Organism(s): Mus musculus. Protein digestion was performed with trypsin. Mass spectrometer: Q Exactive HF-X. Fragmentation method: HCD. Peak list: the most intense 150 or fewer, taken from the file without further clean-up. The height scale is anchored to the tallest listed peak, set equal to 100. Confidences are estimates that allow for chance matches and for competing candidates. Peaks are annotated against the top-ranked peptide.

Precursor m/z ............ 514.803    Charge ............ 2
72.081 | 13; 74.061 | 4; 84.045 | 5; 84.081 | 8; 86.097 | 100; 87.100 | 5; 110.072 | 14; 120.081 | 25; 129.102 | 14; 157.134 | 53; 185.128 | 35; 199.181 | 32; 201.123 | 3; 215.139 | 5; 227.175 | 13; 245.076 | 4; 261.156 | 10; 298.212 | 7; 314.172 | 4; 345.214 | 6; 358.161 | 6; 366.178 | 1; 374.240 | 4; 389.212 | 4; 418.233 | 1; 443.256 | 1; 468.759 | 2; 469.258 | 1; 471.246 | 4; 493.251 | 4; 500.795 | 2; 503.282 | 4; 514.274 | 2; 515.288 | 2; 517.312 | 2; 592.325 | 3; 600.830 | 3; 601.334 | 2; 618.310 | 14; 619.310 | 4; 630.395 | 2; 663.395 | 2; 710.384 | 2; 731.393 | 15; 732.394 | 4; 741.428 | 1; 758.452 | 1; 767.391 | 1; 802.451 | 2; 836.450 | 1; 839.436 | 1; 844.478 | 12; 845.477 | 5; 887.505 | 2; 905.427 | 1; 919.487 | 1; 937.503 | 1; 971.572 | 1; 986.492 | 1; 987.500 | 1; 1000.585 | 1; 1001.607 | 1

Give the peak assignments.
86.097  Imm-L/I
157.134  a2
185.128  b2
731.393  y6
618.310  y5
129.102  y1-H2O
844.478  y7
261.156  y2
84.081  Imm-K-NH3
298.212  b3
358.161  int. IDE
84.045  Imm-E-H2O
87.100  Imm-L/I 13C
845.477  y7 13C
732.394  y6 13C
471.246  int. LIDE
374.240  y3
503.282  y4
245.076  int. DE
619.310  y5 13C

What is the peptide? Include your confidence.
ALLIDELNK (99%)
Looks chimeric with: ILLAELEQLKGQGK (3+), giving b2 227.175, y4 389.212, y5 517.312, y6 630.395, y7 758.452, y9 1000.585